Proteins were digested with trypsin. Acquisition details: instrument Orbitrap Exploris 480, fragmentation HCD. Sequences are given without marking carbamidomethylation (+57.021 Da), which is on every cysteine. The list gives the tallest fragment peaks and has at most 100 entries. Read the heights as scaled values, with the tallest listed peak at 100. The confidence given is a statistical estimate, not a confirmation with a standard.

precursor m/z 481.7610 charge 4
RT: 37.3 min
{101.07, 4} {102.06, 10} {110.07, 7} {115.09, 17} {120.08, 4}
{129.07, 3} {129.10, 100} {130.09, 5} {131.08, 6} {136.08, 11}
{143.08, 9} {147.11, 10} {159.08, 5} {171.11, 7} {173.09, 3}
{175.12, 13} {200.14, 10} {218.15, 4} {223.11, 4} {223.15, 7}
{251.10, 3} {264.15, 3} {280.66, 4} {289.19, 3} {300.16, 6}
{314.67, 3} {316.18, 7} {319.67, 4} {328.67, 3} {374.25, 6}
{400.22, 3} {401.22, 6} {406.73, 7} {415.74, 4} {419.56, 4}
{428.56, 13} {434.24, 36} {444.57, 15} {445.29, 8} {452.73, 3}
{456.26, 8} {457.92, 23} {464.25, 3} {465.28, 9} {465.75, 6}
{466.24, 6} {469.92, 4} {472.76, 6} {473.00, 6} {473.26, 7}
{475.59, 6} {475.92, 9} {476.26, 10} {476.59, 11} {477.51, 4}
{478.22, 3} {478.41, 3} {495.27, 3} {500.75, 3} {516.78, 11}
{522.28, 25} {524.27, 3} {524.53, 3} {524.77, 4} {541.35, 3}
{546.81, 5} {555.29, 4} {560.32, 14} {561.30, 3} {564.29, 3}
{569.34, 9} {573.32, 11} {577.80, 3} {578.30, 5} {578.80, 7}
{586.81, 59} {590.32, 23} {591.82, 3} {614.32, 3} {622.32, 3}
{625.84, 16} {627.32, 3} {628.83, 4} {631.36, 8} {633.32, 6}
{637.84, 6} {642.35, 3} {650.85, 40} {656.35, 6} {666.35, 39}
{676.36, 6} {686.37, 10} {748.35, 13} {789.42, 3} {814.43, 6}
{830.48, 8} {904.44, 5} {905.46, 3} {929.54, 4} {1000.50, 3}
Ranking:
1. AKSAGGTTASYVGEKAVQAK, probability 90%
Elemental formula: C82H138N24O29
Error: +4.5 ppm
Precursor neutral mass: 1923.015 Da
Order taken from the database: A1-K2, S3-T7, G13-Q18
Peak annotations:
* 101.07 = imm Q
* 102.06 = imm E
* 129.10 = y1-H2O
* 130.09 = y1-NH3
* 136.08 = imm Y
* 147.11 = y1
* 200.14 = b2
* 218.15 = y2
* 328.67 = b8-H2O²⁺
* 406.73 = y8-H2O²⁺
* 415.74 = y8²⁺
* 465.28 = y9²⁺
* 477.51 = precursor-NH3⁴⁺
* 546.81 = y10²⁺
* 555.29 = b7-H2O
* 590.32 = y11²⁺
* 625.84 = y12²⁺
* 676.36 = y13²⁺
* 830.48 = y8
* 929.54 = y9
Likely also present: LGELKDSAADAAKR [z=3] - b2 171.11, y1 175.12, b3 300.16, y3 374.25, y5 560.32, y6 631.36, y8 789.42, b8 814.43, y9 904.44, b10 1000.50